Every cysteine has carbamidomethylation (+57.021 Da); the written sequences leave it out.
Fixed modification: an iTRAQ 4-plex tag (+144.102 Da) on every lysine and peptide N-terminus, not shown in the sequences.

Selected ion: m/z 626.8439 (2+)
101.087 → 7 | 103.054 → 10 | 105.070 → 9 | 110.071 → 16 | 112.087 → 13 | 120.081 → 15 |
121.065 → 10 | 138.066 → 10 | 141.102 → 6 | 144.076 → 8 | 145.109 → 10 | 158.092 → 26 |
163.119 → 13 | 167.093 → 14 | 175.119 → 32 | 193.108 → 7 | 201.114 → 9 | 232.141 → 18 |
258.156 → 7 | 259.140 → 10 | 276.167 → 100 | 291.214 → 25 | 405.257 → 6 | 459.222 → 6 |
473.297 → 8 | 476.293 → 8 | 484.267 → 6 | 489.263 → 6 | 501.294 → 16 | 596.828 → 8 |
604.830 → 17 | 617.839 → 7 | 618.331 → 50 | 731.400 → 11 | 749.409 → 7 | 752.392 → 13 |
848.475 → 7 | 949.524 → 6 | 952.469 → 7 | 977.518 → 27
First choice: RAEFTVETR, high, 99%
Mods: only the fixed ones
Formula: C51[13C]3H89N16[15N]O17
Calculated mass: 1251.6693 Da
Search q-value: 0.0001
Order not fixed by the main ion series: A2-E3, F4-T5
Fragment ions: R-NH3 immonium (112.087), F immonium (120.081), intact tag (145.109), y1-NH3+ (158.092), y1+ (175.119), y2-H2O+ (258.156), y2-NH3+ (259.140), y2+ (276.167), a3+ (473.297), b3-NH3+ (484.267), b7++ (489.263), b3+ (501.294), parent-H2O++ (617.839), parent-NH3++ (618.331), b5-H2O+ (731.400), b5+ (749.409), y6+ (752.392), b6+ (848.475), a7+ (949.524), y8+ (952.469), b7+ (977.518)

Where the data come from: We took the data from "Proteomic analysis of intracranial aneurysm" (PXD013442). In terms of species, the sample is from Homo sapiens. Experimental condition: material: brain vessel tissue; groups in itraq mix: control and three intracranial aneurysm subgroups (pooled). The proteins were cleaved with trypsin. Instrument = LTQ Orbitrap; fragmentation = HCD.